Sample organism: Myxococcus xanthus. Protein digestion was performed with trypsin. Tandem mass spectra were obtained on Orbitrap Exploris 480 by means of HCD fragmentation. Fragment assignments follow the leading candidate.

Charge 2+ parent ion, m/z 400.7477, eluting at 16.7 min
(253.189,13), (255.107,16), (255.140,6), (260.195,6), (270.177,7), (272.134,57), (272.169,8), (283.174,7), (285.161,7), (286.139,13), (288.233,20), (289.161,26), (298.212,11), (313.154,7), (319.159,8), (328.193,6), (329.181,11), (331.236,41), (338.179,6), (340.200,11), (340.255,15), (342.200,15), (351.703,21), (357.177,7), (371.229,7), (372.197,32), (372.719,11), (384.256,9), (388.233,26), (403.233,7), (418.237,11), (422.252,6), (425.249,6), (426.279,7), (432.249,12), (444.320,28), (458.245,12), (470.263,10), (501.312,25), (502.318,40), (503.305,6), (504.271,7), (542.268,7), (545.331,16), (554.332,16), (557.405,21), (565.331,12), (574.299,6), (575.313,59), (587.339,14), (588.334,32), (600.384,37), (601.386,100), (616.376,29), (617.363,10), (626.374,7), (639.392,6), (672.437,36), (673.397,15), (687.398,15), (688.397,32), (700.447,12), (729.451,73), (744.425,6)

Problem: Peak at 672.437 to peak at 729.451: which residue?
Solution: Observed 57.014, residue mass 57.021, matched to glycine (G).

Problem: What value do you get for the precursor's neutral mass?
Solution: 799.481 Da, the result of (m/z minus 1.00728) times 2.

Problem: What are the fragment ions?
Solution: y3 +LAK = 331.236 | y4 +I = 444.320 | y5 +L = 557.405 | y6 +D = 672.437 | y7 +G = 729.451 | b4 = 357.177 | b5 +I = 470.263 | b6-H2O = 565.331 | a4 = 329.181

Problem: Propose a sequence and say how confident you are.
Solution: AGDLILAK
Estimated confidence: 98%
Apparently also in the isolation window: VVVLVGGR (2+, m/z 399.76): y3 = 289.161 | b3 = 298.212 | y4 = 388.233 | y6 = 600.384